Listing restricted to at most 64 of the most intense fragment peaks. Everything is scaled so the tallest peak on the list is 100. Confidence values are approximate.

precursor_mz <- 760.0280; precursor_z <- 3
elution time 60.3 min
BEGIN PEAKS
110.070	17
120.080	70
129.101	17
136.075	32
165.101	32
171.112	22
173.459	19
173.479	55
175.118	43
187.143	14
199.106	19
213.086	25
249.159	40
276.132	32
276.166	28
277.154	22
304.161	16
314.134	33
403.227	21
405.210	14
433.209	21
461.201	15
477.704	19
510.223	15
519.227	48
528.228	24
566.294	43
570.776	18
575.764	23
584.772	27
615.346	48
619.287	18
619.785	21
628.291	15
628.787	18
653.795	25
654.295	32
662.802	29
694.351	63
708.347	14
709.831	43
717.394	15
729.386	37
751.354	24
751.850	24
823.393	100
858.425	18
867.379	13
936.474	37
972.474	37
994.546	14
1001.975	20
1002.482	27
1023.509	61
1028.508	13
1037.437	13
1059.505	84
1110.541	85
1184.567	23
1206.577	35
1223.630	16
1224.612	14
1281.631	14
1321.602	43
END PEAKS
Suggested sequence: FQTSHHESTLSSLEQYVER (99%)
Calculated mass: 2277.0662 Da; Error: -1.8 ppm; Matched intensity: 50%; Bonds covered: 13 of 18; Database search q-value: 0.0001; Measured neutral mass: 2277.062 Da; Order not shown by the fragments: F1-Q2, T3-E7
Matched peaks: 110.070 imm(H), 120.080 imm(F), 136.075 imm(Y), 175.118 y1, 276.132 b2, 304.161 y2, 403.227 y3, 477.704 b8^2, 519.227 b9-H2O^2, 528.228 b9^2, 566.294 y4, 575.764 b10-H2O^2, 584.772 b10^2, 619.287 b11-H2O^2, 619.785 b11-NH3^2, 628.291 b11^2, 628.787 b11^2 isotope, 662.802 b12-H2O^2, 694.351 y5, 823.393 y6, 867.379 b7, 936.474 y7, 1001.975 y17^2, 1002.482 y17^2 isotope, 1023.509 y8, 1037.437 b9-H2O, 1110.541 y9, 1223.630 y10
Probable co-eluting peptide: TPDFSNENPLETR (2+, m/z 760.36): 199.106 b2, 276.166 y2, 314.134 b3, 405.210 y3, 461.201 b4, 615.346 y5, 729.386 y6, 858.425 y7, 972.474 y8, 1059.505 y9, 1206.577 y10, 1321.602 y11

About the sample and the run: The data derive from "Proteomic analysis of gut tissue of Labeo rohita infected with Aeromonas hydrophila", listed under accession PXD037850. The sample derives from Labeo rohita. Proteomic comparison of intestine tissue of Labeo rohita (rohu) infected with Aeromonas hydrophila versus PBS-injected controls, sampled 48 hours after challenge. Label-free discovery proteomics on four pooled samples per group, with targeted SRM validation. Conditions of this sample: material: intestine tissue; treatment: vehicle (PBS injection); time: 48 hours post infection. The proteins were cleaved with trypsin. Instrument: Orbitrap Fusion; fragmentation: HCD.